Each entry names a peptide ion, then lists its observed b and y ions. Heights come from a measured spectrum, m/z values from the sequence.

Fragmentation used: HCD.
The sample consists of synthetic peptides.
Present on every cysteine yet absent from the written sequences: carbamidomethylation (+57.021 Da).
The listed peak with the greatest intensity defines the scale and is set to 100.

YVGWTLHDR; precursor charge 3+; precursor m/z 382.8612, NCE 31
175.119 | 46 y1;
214.106 | 9 y3²⁺;
263.139 | 15 b2;
270.648 | 4 y4²⁺;
290.146 | 13 y2;
320.160 | 1 b3;
321.172 | 20 y5²⁺;
414.212 | 16 y6²⁺;
427.205 | 58 y3;
429.219 | 2 b7²⁺;
442.722 | 47 y7²⁺;
492.257 | 6 y8²⁺;
506.240 | 2 b4;
540.289 | 45 y4;
607.287 | 1 b5;
641.337 | 100 y5;
827.416 | 3 y6;
884.437 | 12 y7

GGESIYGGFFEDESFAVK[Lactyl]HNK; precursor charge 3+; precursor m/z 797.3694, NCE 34
115.050 | 32 b2;
147.113 | 34 y1;
244.093 | 53 b3;
261.156 | 52 y2;
331.125 | 44 b4;
398.215 | 73 y3;
598.331 | 95 y4;
697.399 | 27 y5;
761.862 | 24 y12²⁺;
768.436 | 49 y6;
892.418 | 34 y15²⁺;
915.505 | 36 y7;
973.950 | 45 y16²⁺;
1002.537 | 52 y8;
1131.579 | 35 y9;
1246.606 | 100 y10;
1375.649 | 61 y11;
1522.717 | 33 y12

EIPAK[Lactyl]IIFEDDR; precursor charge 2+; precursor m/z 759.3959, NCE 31
175.119 | 31 y1;
243.134 | 16 b2;
290.146 | 43 y2;
340.187 | 1 b3;
405.173 | 11 y3;
411.224 | 3 b4;
454.230 | 1 y7²⁺;
534.215 | 15 y4;
554.288 | 4 y8²⁺;
589.806 | 1 y9²⁺;
611.340 | 5 b5;
638.333 | 100 y10²⁺;
672.340 | 1 b11²⁺;
681.284 | 46 y5;
694.875 | 2 y11²⁺;
724.424 | 3 b6;
794.368 | 77 y6;
837.508 | 1 b7;
907.452 | 71 y7;
984.576 | 1 b8;
1107.568 | 27 y8;
1113.619 | 1 b9;
1178.605 | 18 y9;
1275.658 | 54 y10

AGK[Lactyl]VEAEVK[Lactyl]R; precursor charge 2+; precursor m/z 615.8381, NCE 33
129.066 | 6 b2;
175.119 | 33 y1;
329.182 | 100 b3;
375.235 | 10 y2;
428.250 | 7 b4;
474.303 | 13 y3;
551.809 | 3 y8²⁺;
557.293 | 1 b5;
603.346 | 12 y4;
674.383 | 41 y5;
803.426 | 100 y6;
902.494 | 81 y7;
1102.610 | 2 y8;
1159.632 | 2 y9

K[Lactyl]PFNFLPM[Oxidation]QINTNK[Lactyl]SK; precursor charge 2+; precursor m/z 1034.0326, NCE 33
147.113 | 16 y1;
234.145 | 18 y2;
298.176 | 35 b2;
434.261 | 28 y3;
445.245 | 53 b3;
548.304 | 16 y4;
559.287 | 36 b4;
624.816 | 11 y10²⁺;
649.352 | 27 y5;
706.356 | 53 b5;
763.394 | 52 y6;
819.440 | 50 b6;
876.479 | 15 y7;
1004.537 | 14 y8;
1248.625 | 100 y10;
1361.709 | 18 y11

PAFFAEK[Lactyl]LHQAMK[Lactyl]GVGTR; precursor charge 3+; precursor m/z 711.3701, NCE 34
169.097 | 100 b2;
175.119 | 92 y1;
316.166 | 52 b3;
489.278 | 18 y5;
689.394 | 24 y6;
799.920 | 25 y13²⁺;
835.438 | 47 y14²⁺;
891.472 | 30 y8;
908.972 | 38 y15²⁺;
1018.025 | 18 y17²⁺;
1019.530 | 66 y9;
1156.589 | 45 y10

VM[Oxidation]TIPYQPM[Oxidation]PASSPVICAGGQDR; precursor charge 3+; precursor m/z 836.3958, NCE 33
175.119 | 42 y1;
238.117 | 21 y4²⁺;
247.111 | 63 b2;
290.146 | 7 y2;
348.159 | 80 b3;
418.204 | 5 y3;
461.243 | 96 b4;
475.226 | 13 y4;
532.247 | 71 y5;
558.296 | 40 b5;
603.284 | 76 y6;
721.359 | 29 b6;
849.417 | 100 b7;
876.399 | 2 y8;
1072.520 | 4 y10;
1414.674 | 4 y14